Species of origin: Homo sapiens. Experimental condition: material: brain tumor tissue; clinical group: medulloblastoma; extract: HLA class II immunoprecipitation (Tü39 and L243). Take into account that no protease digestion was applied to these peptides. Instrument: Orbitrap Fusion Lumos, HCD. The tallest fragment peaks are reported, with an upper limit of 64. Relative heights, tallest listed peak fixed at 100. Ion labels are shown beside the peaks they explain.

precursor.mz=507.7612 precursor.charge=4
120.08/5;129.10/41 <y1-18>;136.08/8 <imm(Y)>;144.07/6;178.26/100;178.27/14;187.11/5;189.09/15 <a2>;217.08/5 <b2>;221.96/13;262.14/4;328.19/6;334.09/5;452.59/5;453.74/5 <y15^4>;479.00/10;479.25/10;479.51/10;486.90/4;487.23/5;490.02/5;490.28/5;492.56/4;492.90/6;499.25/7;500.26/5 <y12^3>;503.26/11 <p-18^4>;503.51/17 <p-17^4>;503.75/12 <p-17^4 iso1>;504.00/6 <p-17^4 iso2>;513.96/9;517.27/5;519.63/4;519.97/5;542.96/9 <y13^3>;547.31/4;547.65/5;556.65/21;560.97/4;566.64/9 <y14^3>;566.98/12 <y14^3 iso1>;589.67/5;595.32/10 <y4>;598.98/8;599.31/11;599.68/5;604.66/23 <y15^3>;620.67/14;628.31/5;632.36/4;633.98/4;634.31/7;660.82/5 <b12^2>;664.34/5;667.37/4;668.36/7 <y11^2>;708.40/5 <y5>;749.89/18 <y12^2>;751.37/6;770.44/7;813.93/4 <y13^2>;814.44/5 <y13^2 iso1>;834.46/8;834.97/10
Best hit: DTNAKYNSRAAQLYREK
Reliability: high
Runners-up: none close
Modified residues: none
Mass error: -1.4 ppm
Intensity explained: 38%
Species: Homo sapiens
Measured neutral mass: 2027.016 Da